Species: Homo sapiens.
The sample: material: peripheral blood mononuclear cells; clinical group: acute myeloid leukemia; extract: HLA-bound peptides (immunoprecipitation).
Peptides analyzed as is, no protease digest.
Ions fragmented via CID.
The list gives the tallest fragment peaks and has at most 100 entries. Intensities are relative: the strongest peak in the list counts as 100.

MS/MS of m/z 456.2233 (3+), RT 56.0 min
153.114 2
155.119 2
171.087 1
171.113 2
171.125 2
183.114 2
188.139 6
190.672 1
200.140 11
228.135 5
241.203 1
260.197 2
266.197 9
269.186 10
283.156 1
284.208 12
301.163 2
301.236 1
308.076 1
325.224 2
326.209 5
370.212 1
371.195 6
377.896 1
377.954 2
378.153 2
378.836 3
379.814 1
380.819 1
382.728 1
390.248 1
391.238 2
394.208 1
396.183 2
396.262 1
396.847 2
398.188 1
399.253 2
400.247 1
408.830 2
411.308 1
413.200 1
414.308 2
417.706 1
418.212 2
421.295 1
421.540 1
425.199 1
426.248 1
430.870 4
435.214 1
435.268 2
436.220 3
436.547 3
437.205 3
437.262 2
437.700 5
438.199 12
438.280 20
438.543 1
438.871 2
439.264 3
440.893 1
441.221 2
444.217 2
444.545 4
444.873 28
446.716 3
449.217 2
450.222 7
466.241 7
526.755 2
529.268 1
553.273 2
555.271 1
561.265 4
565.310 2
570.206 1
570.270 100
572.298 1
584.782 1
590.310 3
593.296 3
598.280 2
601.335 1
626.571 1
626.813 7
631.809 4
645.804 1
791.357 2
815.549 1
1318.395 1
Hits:
1. NLSKEDDVRQY (99%)
Mods: none; Chemical formula: C57H91N17O22; Monoisotopic mass: 1365.6525 Da; Mass error: -3.2 ppm; Share of listed intensity explained: 41%; Cleavages seen: 8 of 10; From protein: Small ribosomal subunit protein eS6 (RPS6, P62753); Location: 146-156; Organism: Homo sapiens; Precursor neutral mass: 1365.648 Da; Stretches of unproven order: K4-E5
Ion assignments:
y3: 466.241
y4: 565.310
y4^2: 283.156
y6^2: 398.188
y8^2: 526.755
y9^2: 570.270
y10^2: 626.813
y10^3: 418.212
b2: 228.135
b5: 572.298
b9^2: 529.268
b10^2: 593.296
y3-NH3: 449.217
y9-H2O^2: 561.265
b10-NH3^2: 584.782
a2: 200.140
p-H2O^3: 450.222